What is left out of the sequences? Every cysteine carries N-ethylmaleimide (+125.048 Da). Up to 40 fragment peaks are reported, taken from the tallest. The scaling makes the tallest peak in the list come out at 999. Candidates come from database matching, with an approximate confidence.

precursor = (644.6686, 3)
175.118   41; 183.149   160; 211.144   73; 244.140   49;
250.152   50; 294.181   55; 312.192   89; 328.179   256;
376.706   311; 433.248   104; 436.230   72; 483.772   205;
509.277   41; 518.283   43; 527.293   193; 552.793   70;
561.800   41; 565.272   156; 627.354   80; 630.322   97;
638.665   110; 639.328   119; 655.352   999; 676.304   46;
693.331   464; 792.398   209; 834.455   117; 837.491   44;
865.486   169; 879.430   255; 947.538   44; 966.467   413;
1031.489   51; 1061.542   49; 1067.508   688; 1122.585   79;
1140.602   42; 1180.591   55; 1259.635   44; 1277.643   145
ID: SRPSVQPLTSSVQENFR
Certainty: confident, 99%
PTMs: none
Chemical formula: C82H134N26O28
Error: -1.1 ppm
Explained intensity: 94%
Backbone bonds with an ion: 12 of 16
Neutral mass: 1930.984 Da
Peak labels: 175.118 y1 | 436.230 y3 | 565.272 y4 | 693.331 y5 | 792.398 y6 | 879.430 y7 | 966.467 y8 | 1067.508 y9 | 1180.591 y10 | 1277.643 y11 | 639.328 y11++ | 244.140 b2 | 527.293 b5 | 655.352 b6 | 328.179 b6++ | 376.706 b7++ | 865.486 b8 | 433.248 b8++ | 483.772 b9++ | 1140.602 b11 | 676.304 y5-NH3 | 1259.635 y11-H2O | 630.322 y11-H2O++ | 509.277 b5-H2O | 518.283 b10-H2O++ | 1122.585 b11-H2O | 561.800 b11-H2O++ | 627.354 a6 | 837.491 a8 | 638.665 parent-H2O+++ | 183.149 internal PL-CO | 211.144 internal PL | 294.181 internal PLT-H2O | 312.192 internal PLT

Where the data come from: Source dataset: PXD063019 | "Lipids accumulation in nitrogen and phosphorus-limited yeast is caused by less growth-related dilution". Species listed for the study: Yarrowia lipolytica and Rhodotorula toruloides. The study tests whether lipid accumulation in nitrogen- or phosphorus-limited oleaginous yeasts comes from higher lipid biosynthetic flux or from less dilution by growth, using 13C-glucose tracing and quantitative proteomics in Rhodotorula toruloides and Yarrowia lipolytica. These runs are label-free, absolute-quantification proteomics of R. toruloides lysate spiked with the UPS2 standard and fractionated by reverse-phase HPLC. The proteins were cleaved with trypsin. Fragmentation technique: HCD.